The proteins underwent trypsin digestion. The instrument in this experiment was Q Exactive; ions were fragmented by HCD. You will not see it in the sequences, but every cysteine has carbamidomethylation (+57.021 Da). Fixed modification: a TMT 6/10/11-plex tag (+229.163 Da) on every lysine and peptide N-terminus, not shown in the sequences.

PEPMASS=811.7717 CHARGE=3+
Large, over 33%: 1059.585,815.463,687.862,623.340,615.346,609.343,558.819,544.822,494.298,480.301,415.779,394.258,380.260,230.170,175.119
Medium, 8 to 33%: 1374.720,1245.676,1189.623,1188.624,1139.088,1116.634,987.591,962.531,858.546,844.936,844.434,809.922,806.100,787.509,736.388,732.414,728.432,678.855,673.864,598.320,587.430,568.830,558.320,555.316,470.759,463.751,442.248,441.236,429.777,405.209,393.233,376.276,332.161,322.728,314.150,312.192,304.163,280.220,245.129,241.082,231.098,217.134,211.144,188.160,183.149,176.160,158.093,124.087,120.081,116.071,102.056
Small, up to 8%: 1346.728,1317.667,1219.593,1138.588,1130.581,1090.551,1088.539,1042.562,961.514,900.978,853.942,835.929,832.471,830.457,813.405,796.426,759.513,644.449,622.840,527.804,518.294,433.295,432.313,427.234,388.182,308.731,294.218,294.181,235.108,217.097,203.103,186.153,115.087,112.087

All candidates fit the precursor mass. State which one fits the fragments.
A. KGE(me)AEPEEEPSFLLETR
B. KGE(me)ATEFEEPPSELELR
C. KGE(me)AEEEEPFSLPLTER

Result: C, KGE(me)AEEEEPFSLPLTER.

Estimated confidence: 90%
Fragment annotation:
102.056,immonium E
112.087,immonium R-NH3
120.081,immonium F
158.093,y1-NH3
175.119,y1
183.149,int(LP-CO)
203.103,int(TE-CO)
211.144,int(LP)
217.097,int(FS-H2O)
217.134,int(PF-CO)
230.170,intact tag
231.098,int(TE)
235.108,int(FS)
245.129,int(PF)
294.181,int(PLT-H2O)
294.218,b1 2+
304.163,y2
312.192,int(PLT)
314.150,int(PFS-H2O)
322.728,b2 2+
332.161,int(PFS)
388.182,y3-NH3
394.258,b3 2+
405.209,y3
429.777,b4 2+
441.236,int(PLTE)
494.298,b5 2+
518.294,y4
558.819,b6 2+
587.430,b1
598.320,y5-NH3
615.346,y5
623.340,b7 2+
644.449,b2
678.855,b8-H2O 2+
687.862,b8 2+
728.432,y6
736.388,b9 2+
759.513,a3
787.509,b3
806.100,prec-NH3 3+
809.922,b10 2+
815.463,y7
844.434,b11-H2O 2+
844.936,b11-H2O 2+ isotope
858.546,b4
900.978,b12-H2O 2+
962.531,y8
987.591,b5
1042.562,y9-NH3
1059.585,y9
1116.634,b6
1188.624,y10
1189.623,y10 isotope
1245.676,b7
1317.667,y11
1346.728,a8
1374.720,b8